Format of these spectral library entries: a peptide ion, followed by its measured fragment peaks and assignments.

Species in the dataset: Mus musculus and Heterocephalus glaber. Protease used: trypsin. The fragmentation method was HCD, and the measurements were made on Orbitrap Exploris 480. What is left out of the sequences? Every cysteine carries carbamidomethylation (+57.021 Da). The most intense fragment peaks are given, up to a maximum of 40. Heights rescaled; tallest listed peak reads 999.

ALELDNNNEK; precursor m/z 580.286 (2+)
```text
#1 129.103, 99 "y1-H2O"
#2 134.439, 85
#3 147.113, 149 "y1"
#4 157.134, 970 "a2"
#5 178.589, 78
#6 185.129, 479 "b2"
#7 215.139, 384
#8 227.944, 999
#9 243.134, 343
#10 258.145, 83 "y2-H2O"
#11 270.561, 94
#12 314.172, 122 "b3"
#13 375.198, 263
#14 490.230, 170
#15 504.242, 109 "y4"
#16 526.236, 166
#17 547.251, 434
#18 558.239, 102
#19 558.733, 95
#20 618.285, 175 "y5"
#21 660.332, 258
#22 685.242, 98
#23 716.292, 113 "y6-NH3"
#24 733.314, 410 "y6"
#25 789.375, 144
#26 793.192, 81
#27 846.385, 390
#28 847.402, 269
#29 918.418, 359
#30 957.430, 137 "y8-H2O"
#31 975.434, 381 "y8"
#32 1047.464, 190
```
Match probability: 99%

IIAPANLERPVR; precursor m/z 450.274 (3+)
```text
#1 110.072, 21
#2 112.087, 24 "imm(R-NH3)"
#3 120.082, 21
#4 129.102, 46
#5 136.076, 21
#6 141.103, 44 "internal-AP-CO"
#7 157.134, 18
#8 169.097, 39 "internal-AP"
#9 171.114, 21
#10 175.119, 95 "y1"
#11 199.181, 293 "a2"
#12 227.176, 119 "b2"
#13 227.927, 112
#14 227.960, 114
#15 283.141, 21 "internal-PAN"
#16 298.211, 21 "b3"
#17 307.669, 23
#18 336.534, 32
#19 351.206, 30 "y9³⁺"
#20 351.538, 33 "y9³⁺ M+1"
#21 371.240, 53 "y3"
#22 388.231, 37
#23 442.258, 24 "y7²⁺"
#24 477.774, 52 "y8²⁺"
#25 505.290, 22
#26 517.277, 47
#27 517.790, 59 "y9-NH3²⁺"
#28 518.290, 61 "y9-NH3²⁺ M+1"
#29 526.304, 474 "y9²⁺"
#30 553.315, 50 "y10-NH3²⁺"
#31 561.823, 999 "y10²⁺"
#32 614.324, 104
#33 618.365, 237 "y11²⁺"
#34 639.363, 38 "y5-NH3"
#35 752.428, 40
#36 866.490, 48 "y7-NH3"
#37 895.500, 31
#38 920.540, 21
#39 937.523, 57 "y8-NH3"
#40 948.516, 34
```
Match probability: 99%

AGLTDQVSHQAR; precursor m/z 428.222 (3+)
```text
#1 129.066, 146 "b2"
#2 143.118, 153 "internal-GL-CO"
#3 171.114, 93 "internal-GL"
#4 187.143, 70
#5 223.109, 179
#6 227.931, 372
#7 227.962, 189
#8 234.609, 66
#9 244.093, 232 "internal-DQ"
#10 246.155, 90 "y2"
#11 257.960, 71
#12 345.142, 251 "internal-TDQ"
#13 374.216, 218 "y3"
#14 392.216, 84
#15 397.685, 73
#16 398.543, 97
#17 404.216, 122 "y7-H2O²⁺"
#18 404.708, 315 "y7-NH3²⁺"
#19 462.222, 98 "y8-NH3²⁺"
#20 470.734, 199 "y8²⁺"
#21 511.274, 284 "y4"
#22 521.258, 465 "y9²⁺"
#23 526.255, 93
#24 598.305, 999 "y5"
#25 606.321, 125
#26 697.373, 540 "y6"
#27 825.434, 283 "y7"
#28 940.460, 181 "y8"
#29 1041.514, 109 "y9"
```
Match probability: 99%

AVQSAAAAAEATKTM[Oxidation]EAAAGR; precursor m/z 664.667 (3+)
```text
#1 143.118, 815 "a2"
#2 171.113, 338 "b2"
#3 214.119, 164 "internal-AAA"
#4 227.944, 999
#5 299.173, 259 "b3"
#6 340.160, 142
#7 341.146, 235
#8 343.162, 148 "internal-AAAE"
#9 386.205, 155 "b4"
#10 412.184, 214
#11 445.252, 225 "y5"
#12 561.781, 180 "y11²⁺"
#13 574.295, 135 "y6"
#14 596.289, 145
#15 601.960, 415
#16 626.300, 248 "y12²⁺"
#17 629.825, 164 "y13-CH4SO²⁺"
#18 661.828, 355 "y13²⁺"
#19 662.321, 200
#20 697.345, 618 "y14²⁺"
#21 700.863, 180 "y15-CH4SO²⁺"
#22 732.862, 411 "y15²⁺"
#23 736.375, 446
#24 758.383, 381 "y8-CH4SO"
#25 768.380, 523 "y16²⁺"
#26 771.906, 219
#27 803.893, 390 "y17²⁺"
#28 815.409, 453
#29 822.381, 379 "y8"
#30 847.407, 586 "y18²⁺"
#31 879.945, 138
#32 902.937, 254 "y19-NH3²⁺"
#33 911.449, 277 "y19²⁺"
#34 950.477, 260 "y9"
#35 987.511, 150
#36 1051.520, 240 "y10"
#37 1058.571, 225
#38 1122.568, 222 "y11"
#39 1251.593, 171 "y12"
#40 1322.646, 183 "y13"
```
Match probability: 99%

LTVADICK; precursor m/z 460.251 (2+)
```text
#1 110.071, 74
#2 120.081, 84
#3 129.102, 209 "y1-H2O"
#4 133.043, 74 "imm(C(cam))"
#5 142.123, 281
#6 147.113, 132 "y1"
#7 152.108, 135
#8 169.134, 111
#9 173.129, 165 "internal-TV-CO"
#10 175.119, 118
#11 187.144, 702 "a2"
#12 197.129, 227 "b2-H2O"
#13 201.124, 176 "internal-TV"
#14 215.139, 407 "b2"
#15 227.926, 334
#16 227.959, 497
#17 245.078, 114
#18 274.121, 107 "internal-IC"
#19 286.141, 190 "internal-VAD"
#20 289.133, 88 "y2-H2O"
#21 296.199, 132 "b3-H2O"
#22 307.144, 875 "y2"
#23 358.228, 67
#24 371.230, 71
#25 384.101, 65
#26 387.191, 90
#27 399.226, 114 "internal-VADI"
#28 409.730, 113
#29 416.248, 67
#30 420.228, 452 "y3"
#31 435.721, 86
#32 437.720, 157
#33 449.219, 72
#34 473.321, 287
#35 535.253, 336 "y4"
#36 602.362, 318
#37 606.291, 999 "y5"
#38 705.360, 950 "y6"
#39 806.407, 578 "y7"
#40 816.395, 75
```
Match probability: 99%